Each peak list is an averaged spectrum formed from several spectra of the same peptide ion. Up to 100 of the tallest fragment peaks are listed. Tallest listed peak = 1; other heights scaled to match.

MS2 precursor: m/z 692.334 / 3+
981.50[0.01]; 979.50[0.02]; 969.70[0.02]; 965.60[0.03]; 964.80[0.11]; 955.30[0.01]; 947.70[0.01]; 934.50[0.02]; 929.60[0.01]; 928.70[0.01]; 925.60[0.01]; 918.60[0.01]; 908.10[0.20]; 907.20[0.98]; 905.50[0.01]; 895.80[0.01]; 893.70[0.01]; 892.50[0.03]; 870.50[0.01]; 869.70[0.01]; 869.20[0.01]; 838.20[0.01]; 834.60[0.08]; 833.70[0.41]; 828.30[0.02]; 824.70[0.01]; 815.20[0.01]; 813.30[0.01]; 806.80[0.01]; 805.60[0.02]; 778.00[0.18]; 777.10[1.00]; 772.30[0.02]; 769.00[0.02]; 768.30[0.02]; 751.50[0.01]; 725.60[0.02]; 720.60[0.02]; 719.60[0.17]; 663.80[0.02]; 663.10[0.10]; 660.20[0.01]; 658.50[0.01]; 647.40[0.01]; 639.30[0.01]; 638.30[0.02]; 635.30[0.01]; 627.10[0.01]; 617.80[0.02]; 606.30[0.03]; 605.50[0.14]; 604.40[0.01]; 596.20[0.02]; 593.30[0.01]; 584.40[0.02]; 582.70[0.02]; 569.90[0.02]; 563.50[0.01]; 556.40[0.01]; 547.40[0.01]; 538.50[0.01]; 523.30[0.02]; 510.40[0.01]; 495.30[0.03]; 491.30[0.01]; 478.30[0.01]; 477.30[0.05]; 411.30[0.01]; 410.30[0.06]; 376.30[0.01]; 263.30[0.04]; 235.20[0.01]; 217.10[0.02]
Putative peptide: FDFIDLDAGWGTFERTGK
Match confidence: very high
Alternative assignments: none
PTMs: none
Formula: C96H135N23O29
Calculated monoisotopic mass: 2073.9796 Da
Share of listed intensity explained: 70%
Cleavages seen: 7 of 17
Peak annotations:
b(2)	263.30
b(3)	410.30
b(3) isotope	411.30
a(4)	495.30
b(4)	523.30
y(11)^2+	605.50
y(12)^2+	663.10
y(13)^2+	719.60
y(14)^2+	777.10
y(15)^2+	833.70
y(16)^2+	907.20
y(17)^2+	964.80

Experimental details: Species sampled: Schizosaccharomyces pombe. Ion dissociation was performed by CID. Low-resolution MS/MS; allow 0.5 m/z on fragment masses.